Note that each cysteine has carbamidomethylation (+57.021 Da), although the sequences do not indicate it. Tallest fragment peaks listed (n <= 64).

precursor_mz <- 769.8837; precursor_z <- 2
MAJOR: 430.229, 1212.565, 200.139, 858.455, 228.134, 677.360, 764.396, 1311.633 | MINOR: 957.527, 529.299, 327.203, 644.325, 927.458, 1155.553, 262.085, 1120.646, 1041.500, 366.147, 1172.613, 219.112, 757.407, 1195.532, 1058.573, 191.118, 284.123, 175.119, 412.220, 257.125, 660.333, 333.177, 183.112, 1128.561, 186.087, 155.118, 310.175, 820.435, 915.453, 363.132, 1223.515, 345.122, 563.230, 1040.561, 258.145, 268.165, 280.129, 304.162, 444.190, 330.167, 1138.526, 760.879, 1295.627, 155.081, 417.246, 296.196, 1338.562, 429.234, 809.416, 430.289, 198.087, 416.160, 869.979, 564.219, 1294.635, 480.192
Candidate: NLVGNNYSPYLER (confident, 99%)
Modified residues: none | Precursor mass error: +0.2 ppm | Explained intensity: 46% | Bonds covered: 10 of 12 | Observed mass: 1537.753 Da | Residues the ladder does not order: N1-L2, P9-Y10
Fragment matches:
ion	m/z
y1	175.119
a2	200.139
b2	228.134
y2	304.162
b3-NH3	310.175
b3	327.203
y3	417.246
y5-NH3	660.333
y5	677.360
parent-H2O++	760.879
y6	764.396
y7	927.458
y8	1041.500
y9-NH3	1138.526
y9	1155.553
y10-NH3	1195.532
y10	1212.565
y11	1311.633

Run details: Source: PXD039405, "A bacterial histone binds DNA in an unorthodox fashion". Sample details: organism: Bdellovibrio bacteriovorus; material: cells; extract: whole cell extract; method: Q Exactive, HCD, 120 min gradient. The digestion used trypsin. Ion dissociation was performed by HCD.